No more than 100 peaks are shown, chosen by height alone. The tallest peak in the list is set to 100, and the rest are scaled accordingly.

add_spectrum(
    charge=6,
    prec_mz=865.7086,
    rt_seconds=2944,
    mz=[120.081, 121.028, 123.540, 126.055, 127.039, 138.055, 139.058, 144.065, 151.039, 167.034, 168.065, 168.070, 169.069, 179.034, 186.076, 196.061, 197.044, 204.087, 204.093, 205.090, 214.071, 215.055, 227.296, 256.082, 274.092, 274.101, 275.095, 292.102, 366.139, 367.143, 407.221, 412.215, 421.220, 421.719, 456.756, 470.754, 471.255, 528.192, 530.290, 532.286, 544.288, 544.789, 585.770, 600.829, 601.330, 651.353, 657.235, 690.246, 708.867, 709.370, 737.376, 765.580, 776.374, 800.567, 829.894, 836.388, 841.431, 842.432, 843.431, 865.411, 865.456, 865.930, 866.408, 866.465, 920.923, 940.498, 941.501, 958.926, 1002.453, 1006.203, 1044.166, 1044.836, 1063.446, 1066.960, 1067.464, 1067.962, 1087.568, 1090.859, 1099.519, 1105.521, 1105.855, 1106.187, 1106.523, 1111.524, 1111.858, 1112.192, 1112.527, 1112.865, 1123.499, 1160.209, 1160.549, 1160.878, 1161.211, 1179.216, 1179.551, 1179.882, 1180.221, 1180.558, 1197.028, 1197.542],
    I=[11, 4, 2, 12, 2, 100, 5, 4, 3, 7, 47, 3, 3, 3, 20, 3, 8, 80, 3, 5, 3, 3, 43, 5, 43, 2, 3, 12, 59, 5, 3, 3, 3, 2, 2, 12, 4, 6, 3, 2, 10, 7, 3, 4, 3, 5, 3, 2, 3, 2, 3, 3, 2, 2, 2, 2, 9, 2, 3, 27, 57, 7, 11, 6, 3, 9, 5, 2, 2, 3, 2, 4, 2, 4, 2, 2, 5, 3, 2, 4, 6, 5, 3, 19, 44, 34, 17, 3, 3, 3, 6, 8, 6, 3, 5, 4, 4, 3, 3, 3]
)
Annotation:
- y(10)^2, 585.770
- b(7), 841.431
- b(7)^2, 421.220
- b(8) +V, 940.498
- b(8)^2, 470.754
- b(9) +F, 1087.568
- b(9)^2, 544.288
- b(10)^2 +L, 600.829
- b(11)^2 +T, 651.353
- b(12)^2 +D, 708.867
- b(13)^2 +G, 737.376
- b(7)-H2O^2, 412.215
- HexNAc fragment, 138.055
- HexNAc fragment, 144.065
- HexNAc-2H2O, 168.065
- HexNAc-H2O, 186.076
- HexNAc, 204.087
- NeuAc-H2O, 274.092
- NeuAc, 292.102
- HexHexNAc, 366.139
- Hex2HexNAc, 528.192
- HexHexNAcNeuAc, 657.235
- Y5^4, 1006.203
- Y1^3, 1111.524
- Y1+Fuc^3, 1160.209
- Y2^3, 1179.216
- int TDG, 274.101
- immonium F, 120.081
- HexNAc fragment+i, 139.058
- HexNAc-2H2O+i, 169.069
- HexNAc+i, 205.090
- NeuAc-H2O+i, 275.095
- HexHexNAc+i, 367.143
- b(7)^2+i, 421.719
- b(8)^2+i, 471.255
- b(9)^2+i, 544.789
- b(10)^2+i, 601.330
- b(12)^2+i, 709.370
- b(7)+i, 842.432
- b(7)+2i, 843.431
- b(8)+i, 941.501
- Y1^3+i, 1111.858
- Y1^3+2i, 1112.192
- Y1^3+3i, 1112.527
- Y1+Fuc^3+i, 1160.549
- Y1+Fuc^3+2i, 1160.878
- Y1+Fuc^3+3i, 1161.211
- Y2^3+i, 1179.551
- Y2^3+2i, 1179.882
- Y2^3+3i, 1180.221
Best hit: RHAELSFVFLTDGVTGN(HexNAc4Hex5Fuc1NeuAc1)DSLHESAHSM(ox)R (probable, 90%)
Precursor error: -0.1 ppm
Matched intensity: 69%
Protein match: Collagen alpha-2(VI) chain (COL6A2, P12110)
Protein positions: 938-965
Observed mass: 5188.208 Da
Order not fixed by the main ion series: R1-F7, V14-D18, S19-R28

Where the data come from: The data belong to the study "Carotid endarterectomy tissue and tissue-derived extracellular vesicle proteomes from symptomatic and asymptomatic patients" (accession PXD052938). The sample was taken from Homo sapiens. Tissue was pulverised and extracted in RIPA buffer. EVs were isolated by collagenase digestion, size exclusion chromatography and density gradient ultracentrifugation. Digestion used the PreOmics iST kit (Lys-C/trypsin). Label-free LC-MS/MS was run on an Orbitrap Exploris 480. Protein cleavage by trypsin. Spectra were recorded on Orbitrap Exploris 480 using HCD fragmentation.